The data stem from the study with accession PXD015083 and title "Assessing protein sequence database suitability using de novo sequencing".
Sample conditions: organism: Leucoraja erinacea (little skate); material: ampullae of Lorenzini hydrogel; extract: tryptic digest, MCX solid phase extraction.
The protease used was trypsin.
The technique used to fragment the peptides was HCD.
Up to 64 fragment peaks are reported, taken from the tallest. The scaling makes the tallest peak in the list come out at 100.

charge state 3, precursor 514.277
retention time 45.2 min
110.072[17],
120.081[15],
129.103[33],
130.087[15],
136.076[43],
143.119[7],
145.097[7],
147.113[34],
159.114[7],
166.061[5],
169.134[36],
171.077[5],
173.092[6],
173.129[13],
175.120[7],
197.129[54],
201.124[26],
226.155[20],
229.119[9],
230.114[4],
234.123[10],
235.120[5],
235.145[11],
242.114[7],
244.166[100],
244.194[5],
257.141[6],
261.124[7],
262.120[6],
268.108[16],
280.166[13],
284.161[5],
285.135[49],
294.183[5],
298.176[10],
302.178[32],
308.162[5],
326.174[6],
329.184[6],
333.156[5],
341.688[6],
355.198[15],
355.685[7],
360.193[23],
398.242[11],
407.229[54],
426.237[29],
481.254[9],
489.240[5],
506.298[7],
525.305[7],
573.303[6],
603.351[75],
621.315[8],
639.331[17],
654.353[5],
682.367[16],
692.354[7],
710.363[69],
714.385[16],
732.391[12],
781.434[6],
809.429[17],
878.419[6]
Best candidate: FHPVTGAVEPVYPK
Probability: 99%
Modified residues: none | Formula: C74H109N17O19 | Calculated monoisotopic mass: 1539.8086 Da | Intensity explained: 86% | Protein match: Hemopexin (E7CQ99) | Measured neutral mass: 1539.809 Da | Stretches of unproven order: F1-H2, P3-V4, T5-G6
Assignments:
* 244.166 = y(2)
* 603.351 = y(5)
* 710.363 = b(7)
* 407.229 = y(3)
* 197.129 = internal-PV
* 285.135 = b(2)
* 136.076 = Imm-Y
* 169.134 = internal-PV-CO
* 147.113 = y(1)
* 129.103 = y(1)-H2O
* 302.178 = y(5)^2
* 426.237 = internal-PVTGA
* 201.124 = internal-VT
* 360.193 = internal-PVY
* 226.155 = y(2)-H2O
* 809.429 = b(8)
* 110.072 = Imm-H
* 639.331 = b(6)
* 682.367 = a(7)
* 714.385 = y(6)-H2O
* 130.087 = y(1)-NH3
* 120.081 = Imm-F
* 355.198 = internal-PVTG
* 280.166 = internal-PVT-H2O
* 173.129 = internal-VT-CO
* 732.391 = y(6)
* 298.176 = internal-PVT
* 229.119 = internal-VE
* 481.254 = b(4)
* 621.315 = b(6)-H2O
* 261.124 = internal-YP
* 525.305 = internal-PVTGAV
* 355.685 = b(7)^2
* 506.298 = y(4)
* 692.354 = b(7)-H2O
* 257.141 = a(2)
* 329.184 = internal-VTGA
* 326.174 = internal-VEP
* 781.434 = a(8)
* 308.162 = internal-VEP-H2O
* 235.120 = internal-HP
* 230.114 = internal-TGA